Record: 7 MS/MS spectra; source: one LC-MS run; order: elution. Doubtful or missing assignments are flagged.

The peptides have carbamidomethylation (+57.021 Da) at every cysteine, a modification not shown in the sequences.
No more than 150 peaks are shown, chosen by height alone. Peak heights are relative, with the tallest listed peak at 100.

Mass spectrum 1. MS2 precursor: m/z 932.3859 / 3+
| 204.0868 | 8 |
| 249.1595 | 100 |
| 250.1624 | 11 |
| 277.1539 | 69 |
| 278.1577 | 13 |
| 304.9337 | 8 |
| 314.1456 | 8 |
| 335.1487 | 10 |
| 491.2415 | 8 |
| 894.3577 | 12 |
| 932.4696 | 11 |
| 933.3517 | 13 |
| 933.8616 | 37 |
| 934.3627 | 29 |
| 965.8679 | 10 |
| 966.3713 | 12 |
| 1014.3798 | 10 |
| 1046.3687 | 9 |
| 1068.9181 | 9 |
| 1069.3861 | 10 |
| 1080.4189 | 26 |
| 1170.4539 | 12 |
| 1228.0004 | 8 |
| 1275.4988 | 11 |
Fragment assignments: no ion series assigned
First choice: none found

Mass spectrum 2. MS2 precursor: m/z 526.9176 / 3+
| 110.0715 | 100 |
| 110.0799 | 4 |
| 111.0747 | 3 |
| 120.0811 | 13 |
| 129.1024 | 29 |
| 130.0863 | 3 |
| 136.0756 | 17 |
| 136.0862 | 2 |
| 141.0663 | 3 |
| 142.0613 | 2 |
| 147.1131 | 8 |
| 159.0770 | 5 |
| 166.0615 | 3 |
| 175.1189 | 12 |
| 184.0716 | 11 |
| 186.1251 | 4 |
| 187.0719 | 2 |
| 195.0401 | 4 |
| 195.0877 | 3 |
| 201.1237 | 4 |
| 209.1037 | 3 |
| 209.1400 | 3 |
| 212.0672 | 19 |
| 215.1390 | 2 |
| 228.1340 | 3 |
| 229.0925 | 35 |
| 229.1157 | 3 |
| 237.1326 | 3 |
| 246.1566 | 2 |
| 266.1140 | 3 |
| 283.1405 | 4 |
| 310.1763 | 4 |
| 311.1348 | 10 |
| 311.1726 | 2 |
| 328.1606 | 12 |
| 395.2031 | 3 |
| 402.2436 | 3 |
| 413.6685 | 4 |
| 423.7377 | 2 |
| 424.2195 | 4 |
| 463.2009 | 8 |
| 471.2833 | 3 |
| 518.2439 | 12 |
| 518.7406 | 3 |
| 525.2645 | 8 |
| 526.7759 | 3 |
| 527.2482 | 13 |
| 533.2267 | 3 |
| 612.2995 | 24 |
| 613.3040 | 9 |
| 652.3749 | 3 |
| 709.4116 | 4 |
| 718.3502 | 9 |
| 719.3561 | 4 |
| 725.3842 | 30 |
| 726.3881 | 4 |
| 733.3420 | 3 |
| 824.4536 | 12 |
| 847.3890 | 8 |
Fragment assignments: no ion series assigned
First choice: no confident match

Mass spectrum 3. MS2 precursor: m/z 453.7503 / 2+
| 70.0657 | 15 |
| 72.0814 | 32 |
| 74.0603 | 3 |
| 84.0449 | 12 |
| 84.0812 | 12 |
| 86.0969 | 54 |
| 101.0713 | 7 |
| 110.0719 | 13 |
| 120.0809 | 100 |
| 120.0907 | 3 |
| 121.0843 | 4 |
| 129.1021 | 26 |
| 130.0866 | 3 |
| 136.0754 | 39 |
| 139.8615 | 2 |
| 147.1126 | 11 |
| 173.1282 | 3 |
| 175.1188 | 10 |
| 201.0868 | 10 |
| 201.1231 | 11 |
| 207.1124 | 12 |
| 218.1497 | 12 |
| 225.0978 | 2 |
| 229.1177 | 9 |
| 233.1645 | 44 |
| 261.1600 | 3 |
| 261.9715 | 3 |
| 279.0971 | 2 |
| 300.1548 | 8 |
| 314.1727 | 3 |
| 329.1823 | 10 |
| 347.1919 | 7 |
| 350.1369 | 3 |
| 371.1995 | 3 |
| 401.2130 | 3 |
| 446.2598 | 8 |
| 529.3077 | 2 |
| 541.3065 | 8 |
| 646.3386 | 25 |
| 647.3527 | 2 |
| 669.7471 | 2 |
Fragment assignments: y1 +K 147.1126; y2 +A 218.1497; y3 +E 347.1919; y4 +V 446.2598; y6 +AE 646.3386; b2 +FL 261.1600; y1-H2O 129.1021; y1-NH3 130.0866; y2-NH3 201.1231; y3-H2O 329.1823; a2 233.1645; int. AE 201.0868; int. EV 229.1177; int. AEV 300.1548; int. LAE 314.1727; Imm-V 72.0814; Imm-E-H2O 84.0449; Imm-K-NH3 84.0812; Imm-L/I 86.0969; Imm-F 120.0809; Imm-F+i 121.0843
First choice: FLAEVEAK - probable, 85%

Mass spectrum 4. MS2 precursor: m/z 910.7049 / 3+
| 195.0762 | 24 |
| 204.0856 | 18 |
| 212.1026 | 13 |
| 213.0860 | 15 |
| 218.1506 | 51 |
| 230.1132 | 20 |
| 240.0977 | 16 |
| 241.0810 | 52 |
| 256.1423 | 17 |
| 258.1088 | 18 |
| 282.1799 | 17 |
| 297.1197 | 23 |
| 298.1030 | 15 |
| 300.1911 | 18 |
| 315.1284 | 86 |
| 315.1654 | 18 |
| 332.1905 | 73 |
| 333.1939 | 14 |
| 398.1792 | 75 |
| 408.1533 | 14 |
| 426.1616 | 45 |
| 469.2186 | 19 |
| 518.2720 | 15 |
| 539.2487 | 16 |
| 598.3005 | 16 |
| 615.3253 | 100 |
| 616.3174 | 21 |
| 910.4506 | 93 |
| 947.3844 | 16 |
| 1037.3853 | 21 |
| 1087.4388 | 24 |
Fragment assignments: no ion series assigned
First choice: no confident match

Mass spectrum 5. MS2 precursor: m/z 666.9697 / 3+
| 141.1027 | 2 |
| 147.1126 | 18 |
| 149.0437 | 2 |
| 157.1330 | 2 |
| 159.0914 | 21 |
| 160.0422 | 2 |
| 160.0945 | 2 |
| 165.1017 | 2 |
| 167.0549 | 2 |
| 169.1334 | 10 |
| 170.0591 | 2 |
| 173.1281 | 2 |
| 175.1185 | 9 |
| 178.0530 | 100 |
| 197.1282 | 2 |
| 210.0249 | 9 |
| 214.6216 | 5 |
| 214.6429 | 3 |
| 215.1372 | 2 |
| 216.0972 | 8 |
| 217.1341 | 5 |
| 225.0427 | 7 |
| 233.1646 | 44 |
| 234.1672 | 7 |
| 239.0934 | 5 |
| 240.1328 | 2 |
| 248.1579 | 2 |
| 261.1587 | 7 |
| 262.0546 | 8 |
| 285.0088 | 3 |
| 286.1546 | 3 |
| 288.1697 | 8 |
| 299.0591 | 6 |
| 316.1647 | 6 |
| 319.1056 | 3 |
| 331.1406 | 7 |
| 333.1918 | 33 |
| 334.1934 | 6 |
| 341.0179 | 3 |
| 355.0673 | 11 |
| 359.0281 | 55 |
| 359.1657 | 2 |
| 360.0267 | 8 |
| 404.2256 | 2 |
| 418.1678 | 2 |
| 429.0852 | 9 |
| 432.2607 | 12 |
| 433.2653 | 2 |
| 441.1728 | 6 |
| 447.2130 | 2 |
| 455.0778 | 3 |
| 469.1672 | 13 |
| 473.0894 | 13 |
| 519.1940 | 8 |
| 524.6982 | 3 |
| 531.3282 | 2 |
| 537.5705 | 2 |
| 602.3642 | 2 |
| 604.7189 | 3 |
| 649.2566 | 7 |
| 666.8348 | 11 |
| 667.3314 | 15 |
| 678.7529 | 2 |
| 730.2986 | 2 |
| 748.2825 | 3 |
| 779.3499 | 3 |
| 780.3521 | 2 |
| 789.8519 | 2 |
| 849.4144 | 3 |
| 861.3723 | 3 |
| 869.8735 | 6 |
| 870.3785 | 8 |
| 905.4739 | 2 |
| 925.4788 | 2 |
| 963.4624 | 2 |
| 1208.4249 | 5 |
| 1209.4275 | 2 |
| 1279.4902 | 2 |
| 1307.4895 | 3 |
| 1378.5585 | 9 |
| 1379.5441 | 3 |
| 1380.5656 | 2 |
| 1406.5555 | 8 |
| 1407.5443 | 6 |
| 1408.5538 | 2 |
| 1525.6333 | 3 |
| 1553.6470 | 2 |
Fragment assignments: y1 +K 147.1126; y2 +W 333.1918; y3 +V 432.2607; y4 +V 531.3282; y5 +A 602.3642; y7 +SC 849.4144; y8 +N 963.4624; y13^2 789.8519; y14^2 +C 869.8735; b2 +LF 261.1587; b6 779.3499; y2-NH3 316.1647; y14-NH3^2 861.3723; a2 233.1646; int. SCA 319.1056; int. CAV 331.1406; int. SRD 359.1657; int. CSRD 519.1940; Imm-W 159.0914; Imm-W+i 160.0945; a2+i 234.1672; y2+i 334.1934; y3+i 433.2653; b6+i 780.3521; y14^2+i 870.3785
First choice: LFCSRDPCNSCAVVWK - secure, 99%

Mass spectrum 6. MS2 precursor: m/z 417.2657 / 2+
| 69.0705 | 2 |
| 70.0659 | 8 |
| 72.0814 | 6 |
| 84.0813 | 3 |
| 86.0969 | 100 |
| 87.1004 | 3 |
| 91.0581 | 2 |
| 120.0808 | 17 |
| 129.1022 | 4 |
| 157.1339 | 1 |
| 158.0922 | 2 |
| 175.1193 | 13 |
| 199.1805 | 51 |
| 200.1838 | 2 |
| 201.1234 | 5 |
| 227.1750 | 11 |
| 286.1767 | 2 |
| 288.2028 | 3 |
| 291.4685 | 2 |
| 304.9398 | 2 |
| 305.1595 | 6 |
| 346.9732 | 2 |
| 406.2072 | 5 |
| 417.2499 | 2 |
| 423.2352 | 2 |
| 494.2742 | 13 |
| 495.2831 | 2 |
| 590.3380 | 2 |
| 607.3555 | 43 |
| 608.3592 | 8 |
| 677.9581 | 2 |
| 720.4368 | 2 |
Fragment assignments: y1 +R 175.1193; y3 +TF 423.2352; y4 +A 494.2742; y5 +L 607.3555; y6 +I 720.4368; b2 +II 227.1750; y1-NH3 158.0922; y2-NH3 305.1595; y3-NH3 406.2072; y5-NH3 590.3380; a2 199.1805; int. LAT 286.1767; Imm-L/I 86.0969; Imm-F 120.0808; Imm-L/I+i 87.1004; a2+i 200.1838; y5+i 608.3592
First choice: IILATFR - probable, 90%

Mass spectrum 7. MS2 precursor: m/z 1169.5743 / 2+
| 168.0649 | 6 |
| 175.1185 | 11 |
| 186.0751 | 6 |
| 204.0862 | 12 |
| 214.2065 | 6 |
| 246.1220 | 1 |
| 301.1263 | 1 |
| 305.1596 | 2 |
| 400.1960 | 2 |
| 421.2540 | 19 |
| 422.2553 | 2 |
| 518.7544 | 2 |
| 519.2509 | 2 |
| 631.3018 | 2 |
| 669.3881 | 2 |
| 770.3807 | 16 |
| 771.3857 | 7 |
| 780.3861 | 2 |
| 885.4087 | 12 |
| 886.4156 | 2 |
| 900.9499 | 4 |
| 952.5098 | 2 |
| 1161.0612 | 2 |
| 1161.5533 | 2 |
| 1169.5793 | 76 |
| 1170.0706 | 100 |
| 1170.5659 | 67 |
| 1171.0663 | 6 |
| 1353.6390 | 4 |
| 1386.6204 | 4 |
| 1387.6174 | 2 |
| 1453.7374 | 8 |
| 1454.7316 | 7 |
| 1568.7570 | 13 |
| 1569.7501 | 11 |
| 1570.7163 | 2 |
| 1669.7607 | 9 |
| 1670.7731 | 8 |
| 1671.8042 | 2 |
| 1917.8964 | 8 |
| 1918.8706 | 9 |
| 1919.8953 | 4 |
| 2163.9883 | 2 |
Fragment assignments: no ion series assigned
First choice: unidentified

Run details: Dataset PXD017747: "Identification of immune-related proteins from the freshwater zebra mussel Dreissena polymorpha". Sample species: Dreissena polymorpha. enzyme=trypsin. For these measurements the instrument was Q Exactive HF.